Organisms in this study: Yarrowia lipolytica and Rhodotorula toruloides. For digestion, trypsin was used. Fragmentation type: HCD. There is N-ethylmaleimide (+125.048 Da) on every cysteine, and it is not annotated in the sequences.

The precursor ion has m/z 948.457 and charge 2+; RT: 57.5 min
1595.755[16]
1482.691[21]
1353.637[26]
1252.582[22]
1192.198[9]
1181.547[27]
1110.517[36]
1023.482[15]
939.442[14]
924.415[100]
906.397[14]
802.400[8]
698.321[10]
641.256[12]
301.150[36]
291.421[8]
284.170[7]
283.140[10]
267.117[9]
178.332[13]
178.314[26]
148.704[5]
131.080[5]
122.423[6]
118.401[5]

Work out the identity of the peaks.
284.170 → y2
698.321 → y6
924.415 → y8
1023.482 → y9
1110.517 → y10
1181.547 → y11
1252.582 → y12
1353.637 → y13
1482.691 → y14
1595.755 → y15
301.150 → b3
906.397 → y8-H2O
283.140 → b3-H2O
939.442 → precursor-H2O++
641.256 → int(PEGQND)

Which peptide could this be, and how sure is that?
NSVIETAASVPEGQNDHK, probability 99%

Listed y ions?
y2, y6, y8, y9, y10, y11, y12, y13, y14 and y15.

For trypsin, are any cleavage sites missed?
Count: 0.